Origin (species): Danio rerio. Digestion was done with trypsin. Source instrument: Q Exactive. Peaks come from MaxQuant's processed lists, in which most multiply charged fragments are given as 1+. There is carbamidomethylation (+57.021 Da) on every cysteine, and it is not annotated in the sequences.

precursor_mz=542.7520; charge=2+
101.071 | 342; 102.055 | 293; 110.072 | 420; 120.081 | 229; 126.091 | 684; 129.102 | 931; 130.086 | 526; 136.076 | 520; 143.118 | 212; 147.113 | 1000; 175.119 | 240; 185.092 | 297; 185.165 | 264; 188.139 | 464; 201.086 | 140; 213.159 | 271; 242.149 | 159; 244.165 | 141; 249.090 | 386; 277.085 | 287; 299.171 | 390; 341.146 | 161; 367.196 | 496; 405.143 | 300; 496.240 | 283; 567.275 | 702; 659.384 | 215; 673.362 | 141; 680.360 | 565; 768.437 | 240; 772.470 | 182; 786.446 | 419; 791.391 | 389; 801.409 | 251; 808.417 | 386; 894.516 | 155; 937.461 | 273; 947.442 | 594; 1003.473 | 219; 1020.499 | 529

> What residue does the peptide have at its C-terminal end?
Lysine, i.e. K.

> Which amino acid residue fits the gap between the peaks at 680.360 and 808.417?
Observed 128.057, residue mass 128.059, matched to glutamine (Q).

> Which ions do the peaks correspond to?
mz,ion
147.11,y1 +K
367.20,y3 +GY
496.24,y4 +E
567.28,y5 +A
680.36,y6 +L
808.42,y7 +Q
937.46,y8 +E
277.09,b2 +M(ox)E
405.14,b3 +Q
129.10,y1-H2O
130.09,y1-NH3
791.39,y7-NH3
341.15,b3-CH4SO
249.09,a2
201.09,AE internal
242.15,QL internal
101.07,imm(Q)
102.06,imm(E)
136.08,imm(Y)

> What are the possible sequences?
M(ox)EQLAEGYK
Confidence: 99%

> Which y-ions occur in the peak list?
y1, y3, y4, y5, y6, y7 and y8.

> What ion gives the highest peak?
The peak at m/z 147.113 is assigned to y1, which represents the last residue (K), charge 1+.

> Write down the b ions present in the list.
b2 and b3.